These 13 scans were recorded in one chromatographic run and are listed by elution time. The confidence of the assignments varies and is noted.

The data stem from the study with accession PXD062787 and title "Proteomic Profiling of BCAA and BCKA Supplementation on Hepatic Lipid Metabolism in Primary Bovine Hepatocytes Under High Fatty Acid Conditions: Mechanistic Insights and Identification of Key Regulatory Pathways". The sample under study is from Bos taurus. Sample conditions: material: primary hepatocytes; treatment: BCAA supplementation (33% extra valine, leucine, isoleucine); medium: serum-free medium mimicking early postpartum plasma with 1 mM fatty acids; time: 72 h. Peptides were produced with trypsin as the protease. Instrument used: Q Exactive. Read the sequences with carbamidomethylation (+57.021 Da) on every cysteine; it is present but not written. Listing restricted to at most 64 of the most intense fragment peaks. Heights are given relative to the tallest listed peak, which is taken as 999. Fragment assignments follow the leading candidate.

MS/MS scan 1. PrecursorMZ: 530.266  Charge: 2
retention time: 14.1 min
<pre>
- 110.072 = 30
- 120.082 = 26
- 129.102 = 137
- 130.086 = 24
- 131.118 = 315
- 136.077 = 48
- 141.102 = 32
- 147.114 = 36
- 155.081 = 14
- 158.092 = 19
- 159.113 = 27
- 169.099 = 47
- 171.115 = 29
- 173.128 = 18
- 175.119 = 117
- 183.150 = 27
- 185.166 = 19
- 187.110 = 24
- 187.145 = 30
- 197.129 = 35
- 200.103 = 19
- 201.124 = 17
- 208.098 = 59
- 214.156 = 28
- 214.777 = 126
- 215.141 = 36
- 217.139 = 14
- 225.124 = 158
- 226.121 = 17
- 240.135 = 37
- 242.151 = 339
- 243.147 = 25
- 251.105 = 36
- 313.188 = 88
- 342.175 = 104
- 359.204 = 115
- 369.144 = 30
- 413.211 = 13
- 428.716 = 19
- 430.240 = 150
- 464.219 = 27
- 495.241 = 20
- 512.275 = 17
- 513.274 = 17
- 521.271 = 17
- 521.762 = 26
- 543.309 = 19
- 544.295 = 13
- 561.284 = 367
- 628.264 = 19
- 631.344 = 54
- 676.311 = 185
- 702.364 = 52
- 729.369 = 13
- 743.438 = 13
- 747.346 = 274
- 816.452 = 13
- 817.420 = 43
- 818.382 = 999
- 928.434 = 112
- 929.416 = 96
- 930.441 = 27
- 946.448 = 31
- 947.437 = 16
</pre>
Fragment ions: 175.119: y1 | 359.204: y3 | 430.240: y4 | 561.284: y5 | 676.311: y6 | 747.346: y7 | 818.382: y8 | 946.448: y9 | 242.151: b2 | 313.188: b3 | 158.092: y1-NH3 | 342.175: y3-NH3 | 413.211: y4-NH3 | 928.434: y9-H2O | 929.416: y9-NH3 | 225.124: b2-NH3 | 214.156: a2 | 521.271: prec-H2O++ | 521.762: prec-NH3++ | 141.102: int. AP-CO | 169.099: int. AP | 200.103: int. QA
Suggested sequence: LQAADMAPSR 99%
Modified residues: none; Formula: C43H74N14O15S; Monoisotopic mass: 1058.5179 Da; Cleavages seen: 8 of 9; Protein match: Microtubule-associated protein 4 (MAP4, P36225); Species: Bos taurus; Stretches of unproven order: P8-S9

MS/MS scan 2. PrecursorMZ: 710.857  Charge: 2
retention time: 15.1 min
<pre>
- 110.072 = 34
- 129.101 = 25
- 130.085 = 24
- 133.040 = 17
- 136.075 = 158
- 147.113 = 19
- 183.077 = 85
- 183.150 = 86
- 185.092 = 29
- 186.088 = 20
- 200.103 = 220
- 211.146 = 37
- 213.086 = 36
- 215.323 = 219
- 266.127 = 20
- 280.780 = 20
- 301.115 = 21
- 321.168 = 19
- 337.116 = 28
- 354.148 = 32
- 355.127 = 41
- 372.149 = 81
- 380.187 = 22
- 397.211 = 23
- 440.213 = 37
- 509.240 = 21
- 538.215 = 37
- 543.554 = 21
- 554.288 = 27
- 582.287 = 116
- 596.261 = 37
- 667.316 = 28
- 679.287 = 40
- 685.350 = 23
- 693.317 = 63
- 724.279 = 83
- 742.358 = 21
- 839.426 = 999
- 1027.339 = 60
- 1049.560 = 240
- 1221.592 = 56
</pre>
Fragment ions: 147.113: y1 | 685.350: y6 | 839.426: y8 | 1049.560: y10 | 200.103: b2 | 372.149: b4 | 582.287: b6 | 129.101: y1-H2O | 130.085: y1-NH3 | 183.077: b2-NH3 | 355.127: b4-NH3 | 554.288: a6 | 183.150: int. PI-CO | 185.092: int. SP | 186.088: int. QG | 211.146: int. PI | 213.086: int. DP | 301.115: int. QGD
Suggested sequence: AQGDPIPGPQESPK 90%
Modified residues: none; Formula: C61H97N17O22; Monoisotopic mass: 1419.6994 Da; Cleavages seen: 5 of 13; Protein match: Protein transport protein Sec31A (SEC31A, A0AAA9SZZ0); Species: Bos taurus; Stretches of unproven order: A1-Q2, G3-D4, P5-I6, P7-G8, P9-P13

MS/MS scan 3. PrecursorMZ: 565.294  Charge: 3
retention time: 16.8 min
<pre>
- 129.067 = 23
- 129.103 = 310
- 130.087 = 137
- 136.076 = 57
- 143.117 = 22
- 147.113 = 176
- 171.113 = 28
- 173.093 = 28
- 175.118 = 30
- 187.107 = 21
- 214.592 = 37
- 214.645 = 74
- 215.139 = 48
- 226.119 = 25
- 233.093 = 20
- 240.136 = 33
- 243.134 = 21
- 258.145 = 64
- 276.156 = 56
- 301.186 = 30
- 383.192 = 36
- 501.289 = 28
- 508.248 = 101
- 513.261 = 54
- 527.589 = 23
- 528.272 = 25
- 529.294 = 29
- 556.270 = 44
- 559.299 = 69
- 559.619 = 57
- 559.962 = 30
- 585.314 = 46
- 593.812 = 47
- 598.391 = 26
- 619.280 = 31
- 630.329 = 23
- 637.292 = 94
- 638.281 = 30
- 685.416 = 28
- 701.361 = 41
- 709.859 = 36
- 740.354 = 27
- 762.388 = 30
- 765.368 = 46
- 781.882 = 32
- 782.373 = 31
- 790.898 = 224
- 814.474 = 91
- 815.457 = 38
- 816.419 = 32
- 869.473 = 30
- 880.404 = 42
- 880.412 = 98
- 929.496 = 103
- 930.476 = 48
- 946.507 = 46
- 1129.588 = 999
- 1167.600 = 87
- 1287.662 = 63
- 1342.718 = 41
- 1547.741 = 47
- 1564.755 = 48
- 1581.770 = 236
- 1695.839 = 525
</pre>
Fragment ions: 147.113: y1 | 508.248: y4 | 637.292: y5 | 816.419: b8 | 529.294: b10++ | 593.812: b11++ | 1287.662: b12 | 1547.741: b14 | 129.103: y1-H2O | 130.087: y1-NH3 | 619.280: y5-H2O | 383.192: b4-H2O | 585.314: b11-NH3++ | 765.368: b14-H2O++ | 559.299: prec-H2O+++ | 559.619: prec-NH3+++
Suggested sequence: DALTAEKSKIETEMK 70%; else DALTAEKSKIETMEK 20%

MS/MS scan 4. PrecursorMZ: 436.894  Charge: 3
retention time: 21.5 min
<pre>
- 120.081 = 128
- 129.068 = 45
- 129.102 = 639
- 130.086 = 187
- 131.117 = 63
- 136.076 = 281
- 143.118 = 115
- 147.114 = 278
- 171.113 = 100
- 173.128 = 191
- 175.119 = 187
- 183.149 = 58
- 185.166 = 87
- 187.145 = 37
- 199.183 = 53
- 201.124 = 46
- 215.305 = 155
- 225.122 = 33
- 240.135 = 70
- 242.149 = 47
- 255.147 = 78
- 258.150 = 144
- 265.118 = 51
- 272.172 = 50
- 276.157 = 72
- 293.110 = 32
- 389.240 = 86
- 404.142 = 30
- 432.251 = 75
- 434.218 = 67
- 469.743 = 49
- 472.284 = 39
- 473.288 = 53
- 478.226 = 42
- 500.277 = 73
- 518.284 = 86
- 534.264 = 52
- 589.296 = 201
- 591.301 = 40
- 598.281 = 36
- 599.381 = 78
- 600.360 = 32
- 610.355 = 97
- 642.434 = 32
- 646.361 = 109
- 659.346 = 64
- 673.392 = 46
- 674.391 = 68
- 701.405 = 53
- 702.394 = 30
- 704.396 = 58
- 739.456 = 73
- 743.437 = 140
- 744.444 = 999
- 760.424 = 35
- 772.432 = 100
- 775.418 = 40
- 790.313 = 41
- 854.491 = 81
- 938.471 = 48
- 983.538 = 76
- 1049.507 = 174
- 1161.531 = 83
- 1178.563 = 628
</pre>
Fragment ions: 147.114: y1 | 276.157: y2 | 389.240: y3 | 518.284: y4 | 775.418: y6 | 938.471: y7 | 469.743: y7++ | 242.149: b2 | 534.264: b4 | 129.102: y1-H2O | 130.086: y1-NH3 | 258.150: y2-H2O | 500.277: y4-H2O | 1049.507: y8-H2O | 1178.563: y9-NH3 | 589.296: y9-H2O++ | 225.122: b2-NH3 | 136.076: immonium Y
Suggested sequence: IQEYEKELEK 99%
Modified residues: none; Formula: C58H93N13O21; Monoisotopic mass: 1307.6609 Da; Cleavages seen: 7 of 9; Protein match: ATP synthase peripheral stalk subunit d, mitochondrial (ATP5PD, P13620); Species: Bos taurus; Stretches of unproven order: I1-Q2, E5-K6

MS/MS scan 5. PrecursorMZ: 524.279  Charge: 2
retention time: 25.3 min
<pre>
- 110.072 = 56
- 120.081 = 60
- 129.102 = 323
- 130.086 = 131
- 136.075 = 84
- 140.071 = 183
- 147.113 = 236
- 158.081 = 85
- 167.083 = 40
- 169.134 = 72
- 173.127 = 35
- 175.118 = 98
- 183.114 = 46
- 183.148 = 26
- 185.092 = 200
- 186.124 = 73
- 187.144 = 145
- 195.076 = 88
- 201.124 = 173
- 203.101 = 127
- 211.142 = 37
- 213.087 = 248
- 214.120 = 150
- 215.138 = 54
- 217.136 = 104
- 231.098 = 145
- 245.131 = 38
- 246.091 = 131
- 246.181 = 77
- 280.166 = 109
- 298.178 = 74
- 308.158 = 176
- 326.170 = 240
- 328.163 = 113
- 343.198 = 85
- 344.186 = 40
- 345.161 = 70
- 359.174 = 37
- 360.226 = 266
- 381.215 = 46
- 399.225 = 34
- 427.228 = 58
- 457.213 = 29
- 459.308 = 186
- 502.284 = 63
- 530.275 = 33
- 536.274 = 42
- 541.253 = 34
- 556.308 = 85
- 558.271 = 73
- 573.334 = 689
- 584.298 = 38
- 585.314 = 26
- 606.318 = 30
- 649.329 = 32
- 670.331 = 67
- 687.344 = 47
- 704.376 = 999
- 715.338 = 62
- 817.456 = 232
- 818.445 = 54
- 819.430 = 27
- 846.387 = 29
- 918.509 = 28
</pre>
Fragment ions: 147.113: y1 | 246.181: y2 | 360.226: y3 | 573.334: y5 | 704.376: y6 | 817.456: y7 | 918.509: y8 | 231.098: b2 | 344.186: b3 | 129.102: y1-H2O | 130.086: y1-NH3 | 343.198: y3-NH3 | 556.308: y5-NH3 | 687.344: y6-NH3 | 213.087: b2-H2O | 326.170: b3-H2O | 457.213: b4-H2O | 670.331: b6-H2O | 203.101: a2 | 186.124: int. NV-CO | 187.144: int. TI-CO | 214.120: int. NV | 215.138: int. TI | 217.136: int. IM-CO | 245.131: int. IM | 246.091: int. MN | 328.163: int. NVN | 345.161: int. MNV | 359.174: int. IMN | 427.228: int. NVNV
Suggested sequence: ETIMNVNVK 99%
Modified residues: none; Formula: C44H78N12O15S; Monoisotopic mass: 1046.5430 Da; Cleavages seen: 7 of 8; Stretches of unproven order: N5-V6

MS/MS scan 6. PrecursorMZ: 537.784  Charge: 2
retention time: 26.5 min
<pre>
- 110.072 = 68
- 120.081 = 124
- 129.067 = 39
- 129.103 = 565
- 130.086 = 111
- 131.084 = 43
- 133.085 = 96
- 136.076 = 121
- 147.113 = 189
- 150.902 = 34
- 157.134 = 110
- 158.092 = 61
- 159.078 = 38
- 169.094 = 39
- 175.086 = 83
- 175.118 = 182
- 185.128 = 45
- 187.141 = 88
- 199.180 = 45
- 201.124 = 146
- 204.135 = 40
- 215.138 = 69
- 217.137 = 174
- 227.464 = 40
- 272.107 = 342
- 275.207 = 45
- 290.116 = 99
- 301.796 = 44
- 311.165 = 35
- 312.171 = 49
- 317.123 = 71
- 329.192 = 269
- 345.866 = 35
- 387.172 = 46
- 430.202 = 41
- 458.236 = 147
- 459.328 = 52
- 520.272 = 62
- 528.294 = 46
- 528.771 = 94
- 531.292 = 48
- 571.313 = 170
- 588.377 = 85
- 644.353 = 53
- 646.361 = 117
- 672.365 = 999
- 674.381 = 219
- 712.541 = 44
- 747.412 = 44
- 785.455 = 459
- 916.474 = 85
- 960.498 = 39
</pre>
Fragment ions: 175.118: y1 | 329.192: y3 | 458.236: y4 | 571.313: y5 | 672.365: y6 | 785.455: y7 | 916.474: y8 | 159.078: b2 | 290.116: b3 | 158.092: y1-NH3 | 312.171: y3-NH3 | 272.107: b3-H2O | 131.084: a2 | 528.771: prec-H2O++ | 187.141: int. IT-CO | 215.138: int. IT
Suggested sequence: GTMITIEGPR 99%
Modified residues: none; Formula: C45H79N13O15S; Monoisotopic mass: 1073.5539 Da; Cleavages seen: 7 of 9; Protein match: S-methyl-5'-thioadenosine phosphorylase (MTAP, Q3MHF7); Species: Bos taurus; Stretches of unproven order: G1-T2, G8-P9

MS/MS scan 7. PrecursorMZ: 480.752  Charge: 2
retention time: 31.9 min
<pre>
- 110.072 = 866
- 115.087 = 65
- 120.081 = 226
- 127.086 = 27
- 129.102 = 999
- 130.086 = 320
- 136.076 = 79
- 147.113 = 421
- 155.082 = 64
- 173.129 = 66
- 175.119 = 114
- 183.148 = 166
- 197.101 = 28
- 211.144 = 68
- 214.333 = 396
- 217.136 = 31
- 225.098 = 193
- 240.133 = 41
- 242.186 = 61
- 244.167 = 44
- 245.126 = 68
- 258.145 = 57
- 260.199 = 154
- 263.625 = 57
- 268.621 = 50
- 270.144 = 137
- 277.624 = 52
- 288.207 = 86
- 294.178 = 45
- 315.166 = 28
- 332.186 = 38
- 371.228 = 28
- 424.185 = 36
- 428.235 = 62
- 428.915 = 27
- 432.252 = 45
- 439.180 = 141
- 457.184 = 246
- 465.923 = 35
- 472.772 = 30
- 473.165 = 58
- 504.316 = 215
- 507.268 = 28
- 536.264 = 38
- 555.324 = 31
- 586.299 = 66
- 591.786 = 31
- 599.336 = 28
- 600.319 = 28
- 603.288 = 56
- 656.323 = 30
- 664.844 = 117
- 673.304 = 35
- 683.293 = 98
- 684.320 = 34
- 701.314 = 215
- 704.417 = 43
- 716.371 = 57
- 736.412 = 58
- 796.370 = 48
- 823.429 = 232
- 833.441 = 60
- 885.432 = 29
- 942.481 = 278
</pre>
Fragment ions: 147.113: y1 | 260.199: y2 | 504.316: y4 | 736.412: y6 | 823.429: y7 | 225.098: b2 | 457.184: b4 | 277.624: b5++ | 701.314: b6 | 129.102: y1-H2O | 130.086: y1-NH3 | 242.186: y2-H2O | 294.178: y5-H2O++ | 439.180: b4-H2O | 268.621: b5-H2O++ | 683.293: b6-H2O | 796.370: b7-H2O | 197.101: a2 | 217.136: int. PF-CO | 245.126: int. PF | 110.072: immonium H | 120.081: immonium F
Suggested sequence: HSMTPFLK 99%
Modified residues: none; Formula: C44H69N11O11S; Monoisotopic mass: 959.4899 Da; Cleavages seen: 6 of 7; Protein match: Asparagine synthetase [glutamine-hydrolyzing] (ASNS, Q1LZA3); Species: Bos taurus; Stretches of unproven order: M3-T4

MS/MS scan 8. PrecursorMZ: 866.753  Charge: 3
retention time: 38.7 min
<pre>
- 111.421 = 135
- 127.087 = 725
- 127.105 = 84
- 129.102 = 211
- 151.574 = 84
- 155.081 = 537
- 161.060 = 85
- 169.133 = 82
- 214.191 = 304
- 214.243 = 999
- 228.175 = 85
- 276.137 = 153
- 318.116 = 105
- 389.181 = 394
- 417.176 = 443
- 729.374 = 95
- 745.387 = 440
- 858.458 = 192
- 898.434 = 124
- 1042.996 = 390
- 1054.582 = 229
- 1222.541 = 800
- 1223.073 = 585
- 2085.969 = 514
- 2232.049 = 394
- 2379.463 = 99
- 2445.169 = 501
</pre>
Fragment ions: 745.387: y9 | 858.458: y10 | 1054.582: y12 | 1042.996: y21++ | 2232.049: y22 | 155.081: b2 | 127.087: a2
Suggested sequence: GPPDFSSDEEREPTPVLGSGAAVAGR 60%; else something unlisted 40%

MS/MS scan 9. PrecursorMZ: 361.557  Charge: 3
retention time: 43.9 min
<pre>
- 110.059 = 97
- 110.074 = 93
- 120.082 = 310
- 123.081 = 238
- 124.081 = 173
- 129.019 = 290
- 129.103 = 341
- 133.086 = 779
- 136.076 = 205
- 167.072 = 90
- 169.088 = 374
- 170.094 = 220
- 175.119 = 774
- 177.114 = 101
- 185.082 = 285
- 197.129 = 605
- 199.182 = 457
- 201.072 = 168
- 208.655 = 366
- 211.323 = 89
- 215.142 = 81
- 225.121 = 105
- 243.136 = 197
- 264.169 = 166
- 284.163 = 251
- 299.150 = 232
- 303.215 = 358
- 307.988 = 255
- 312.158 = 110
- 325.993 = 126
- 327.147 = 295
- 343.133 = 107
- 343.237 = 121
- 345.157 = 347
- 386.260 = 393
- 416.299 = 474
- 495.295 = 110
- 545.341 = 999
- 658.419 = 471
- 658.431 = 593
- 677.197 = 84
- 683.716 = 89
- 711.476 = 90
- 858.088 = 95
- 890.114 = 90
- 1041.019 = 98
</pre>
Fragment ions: 303.215: y2 | 416.299: y3 | 208.655: y3++ | 386.260: y6++ | 312.158: b3 | 129.103: y1-H2O | 284.163: a3
Suggested sequence: [Gln->pyro-Glu]-QVTELLLRK 40%; else PDVILKLER 15%; else something unlisted 45%

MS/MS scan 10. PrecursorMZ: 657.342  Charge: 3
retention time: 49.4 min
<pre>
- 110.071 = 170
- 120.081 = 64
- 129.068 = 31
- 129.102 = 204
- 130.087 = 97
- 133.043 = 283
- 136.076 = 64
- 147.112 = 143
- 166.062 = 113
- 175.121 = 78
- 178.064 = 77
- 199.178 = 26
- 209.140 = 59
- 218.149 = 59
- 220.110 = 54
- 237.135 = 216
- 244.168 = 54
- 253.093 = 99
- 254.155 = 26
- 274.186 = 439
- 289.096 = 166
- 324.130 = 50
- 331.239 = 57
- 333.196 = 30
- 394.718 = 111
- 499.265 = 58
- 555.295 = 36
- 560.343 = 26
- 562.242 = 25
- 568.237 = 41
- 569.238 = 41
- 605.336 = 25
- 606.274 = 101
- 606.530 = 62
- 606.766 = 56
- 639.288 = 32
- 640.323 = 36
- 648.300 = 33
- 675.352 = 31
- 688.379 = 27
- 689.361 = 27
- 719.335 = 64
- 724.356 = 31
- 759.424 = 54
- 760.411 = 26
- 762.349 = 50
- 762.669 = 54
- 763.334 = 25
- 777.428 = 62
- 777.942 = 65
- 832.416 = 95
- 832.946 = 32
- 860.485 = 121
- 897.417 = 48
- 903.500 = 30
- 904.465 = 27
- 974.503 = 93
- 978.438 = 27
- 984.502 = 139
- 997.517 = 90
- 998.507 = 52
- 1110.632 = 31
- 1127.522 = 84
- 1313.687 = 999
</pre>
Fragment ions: 175.121: y1 | 274.186: y2 | 759.424: y7 | 860.485: y8 | 499.265: y9++ | 1110.632: y10 | 777.428: y15++ | 129.068: b2 | 289.096: b3 | 832.946: y16-NH3++ | 110.071: immonium H | 133.043: immonium C(cam)
Suggested sequence: GACQGTSVVIHTASVIDVR 99%
Modified residues: only the fixed ones; Formula: C82H140N26O28S; Monoisotopic mass: 1969.0051 Da; Cleavages seen: 9 of 18; Stretches of unproven order: G1-A2, G5-V9, A13-D17

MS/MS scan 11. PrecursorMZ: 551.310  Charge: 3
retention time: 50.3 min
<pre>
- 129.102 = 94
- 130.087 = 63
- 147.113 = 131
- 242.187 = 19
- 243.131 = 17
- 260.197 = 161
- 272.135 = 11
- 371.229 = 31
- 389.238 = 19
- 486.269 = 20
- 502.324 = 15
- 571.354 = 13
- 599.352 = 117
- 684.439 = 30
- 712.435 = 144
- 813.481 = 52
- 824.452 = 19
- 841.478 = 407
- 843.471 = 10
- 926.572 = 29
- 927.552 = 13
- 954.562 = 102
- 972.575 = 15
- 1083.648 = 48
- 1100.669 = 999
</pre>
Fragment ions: 147.113: y1 | 260.197: y2 | 389.238: y3 | 502.324: y4 | 486.269: b4 | 599.352: b5 | 129.102: y1-H2O | 130.087: y1-NH3 | 242.187: y2-H2O | 371.229: y3-H2O
Suggested sequence: QFLPLHQNATLELK 90%
Modified residues: none; Formula: C76H122N20O21; Monoisotopic mass: 1650.9093 Da; Cleavages seen: 6 of 13; Protein match: Basement membrane-specific heparan sulfate proteoglycan core protein (LAMA1, F1MEG3); Species: Bos taurus; Stretches of unproven order: Q1-P4, H6-T10

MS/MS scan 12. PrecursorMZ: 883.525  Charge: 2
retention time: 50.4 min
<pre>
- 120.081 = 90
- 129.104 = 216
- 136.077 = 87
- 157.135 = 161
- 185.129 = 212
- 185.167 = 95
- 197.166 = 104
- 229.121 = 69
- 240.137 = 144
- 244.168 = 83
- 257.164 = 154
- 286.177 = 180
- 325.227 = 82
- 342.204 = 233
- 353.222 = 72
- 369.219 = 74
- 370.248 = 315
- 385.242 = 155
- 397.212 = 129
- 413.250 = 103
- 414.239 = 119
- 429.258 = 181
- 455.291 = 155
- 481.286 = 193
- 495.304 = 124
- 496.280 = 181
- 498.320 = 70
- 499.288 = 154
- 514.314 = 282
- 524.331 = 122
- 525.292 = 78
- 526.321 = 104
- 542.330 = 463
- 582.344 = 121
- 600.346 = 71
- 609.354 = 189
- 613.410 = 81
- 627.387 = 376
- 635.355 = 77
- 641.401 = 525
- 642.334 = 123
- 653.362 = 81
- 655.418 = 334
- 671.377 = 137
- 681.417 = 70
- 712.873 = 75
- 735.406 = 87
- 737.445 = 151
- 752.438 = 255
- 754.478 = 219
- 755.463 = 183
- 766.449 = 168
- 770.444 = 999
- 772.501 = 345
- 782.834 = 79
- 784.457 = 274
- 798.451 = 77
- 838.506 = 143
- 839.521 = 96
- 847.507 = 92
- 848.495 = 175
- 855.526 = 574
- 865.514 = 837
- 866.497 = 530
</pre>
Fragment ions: 244.168: y2 | 671.377: y7 | 770.444: y8 | 681.417: b7 | 129.104: y1-H2O | 653.362: y7-H2O | 752.438: y8-H2O
Suggested sequence: AVVPVSKTITVPVSGSPK 60%; else something unlisted 40%

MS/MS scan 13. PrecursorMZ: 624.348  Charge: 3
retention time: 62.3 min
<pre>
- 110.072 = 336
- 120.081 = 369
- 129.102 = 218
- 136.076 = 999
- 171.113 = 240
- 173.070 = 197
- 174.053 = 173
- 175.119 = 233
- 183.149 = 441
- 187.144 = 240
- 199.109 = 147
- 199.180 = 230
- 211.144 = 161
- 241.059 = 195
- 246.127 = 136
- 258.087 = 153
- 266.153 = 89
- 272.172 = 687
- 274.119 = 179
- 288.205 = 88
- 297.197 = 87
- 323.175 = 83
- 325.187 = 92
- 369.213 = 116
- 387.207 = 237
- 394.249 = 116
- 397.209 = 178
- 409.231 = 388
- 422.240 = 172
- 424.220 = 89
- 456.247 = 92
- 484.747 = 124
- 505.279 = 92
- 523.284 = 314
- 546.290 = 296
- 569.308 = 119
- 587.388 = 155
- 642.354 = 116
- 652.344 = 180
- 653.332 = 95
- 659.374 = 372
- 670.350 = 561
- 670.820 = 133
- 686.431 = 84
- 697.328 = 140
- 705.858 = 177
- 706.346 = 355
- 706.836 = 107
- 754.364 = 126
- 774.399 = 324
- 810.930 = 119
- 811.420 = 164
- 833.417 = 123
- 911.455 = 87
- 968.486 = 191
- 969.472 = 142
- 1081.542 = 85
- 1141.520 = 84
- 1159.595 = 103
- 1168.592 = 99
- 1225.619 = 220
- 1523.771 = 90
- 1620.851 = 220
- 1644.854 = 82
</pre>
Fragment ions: 175.119: y1 | 288.205: y2 | 1159.595: y9 | 1644.854: y13 | 387.207: b3 | 199.180: a2
Suggested sequence: IICLLVEEKDLQEIR 90%
Modified residues: only the fixed ones; Formula: C82H143N21O26S; Monoisotopic mass: 1870.0234 Da; Cleavages seen: 5 of 14; Stretches of unproven order: L4-V6, E7-E13